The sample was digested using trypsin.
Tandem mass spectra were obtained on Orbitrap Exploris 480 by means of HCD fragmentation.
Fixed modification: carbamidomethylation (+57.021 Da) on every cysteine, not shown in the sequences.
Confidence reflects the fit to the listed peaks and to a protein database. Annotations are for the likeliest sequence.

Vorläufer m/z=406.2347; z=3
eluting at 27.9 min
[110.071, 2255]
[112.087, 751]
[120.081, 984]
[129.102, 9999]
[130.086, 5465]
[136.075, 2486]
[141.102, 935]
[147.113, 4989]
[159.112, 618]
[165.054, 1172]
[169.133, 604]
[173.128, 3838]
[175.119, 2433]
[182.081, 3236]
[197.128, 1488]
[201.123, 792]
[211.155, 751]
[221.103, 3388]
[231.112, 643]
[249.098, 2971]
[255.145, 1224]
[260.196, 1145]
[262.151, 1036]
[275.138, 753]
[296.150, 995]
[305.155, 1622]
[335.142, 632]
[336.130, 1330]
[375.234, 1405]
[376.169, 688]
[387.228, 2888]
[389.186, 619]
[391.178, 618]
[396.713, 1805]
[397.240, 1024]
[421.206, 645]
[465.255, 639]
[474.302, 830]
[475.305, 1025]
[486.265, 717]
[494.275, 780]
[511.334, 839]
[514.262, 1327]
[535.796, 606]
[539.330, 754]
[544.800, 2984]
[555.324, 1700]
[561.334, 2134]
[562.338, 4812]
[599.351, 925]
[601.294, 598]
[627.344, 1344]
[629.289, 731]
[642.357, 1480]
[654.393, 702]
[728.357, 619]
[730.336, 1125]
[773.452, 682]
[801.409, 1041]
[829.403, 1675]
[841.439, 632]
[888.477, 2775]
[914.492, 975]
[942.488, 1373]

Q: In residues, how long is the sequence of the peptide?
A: Length: 10 residues.

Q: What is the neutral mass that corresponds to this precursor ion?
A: By the relation M = (m/z − 1.00728) × 3, M is 1215.682 Da.

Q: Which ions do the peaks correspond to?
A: 112.087 imm(R-17); 129.102 y1-18; 130.086 y1-17; 147.113 y1; 260.196 y2; 387.228 y6^2; 421.206 b7-17^2; 494.275 y8^2; 514.262 EREV internal; 535.796 b9^2; 544.800 y9^2; 773.452 y6; 888.477 y7

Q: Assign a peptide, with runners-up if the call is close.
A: KTVDEREVLK (prob. 0.99)

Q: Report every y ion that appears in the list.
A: y1, y2, y6, y7, y8 and y9.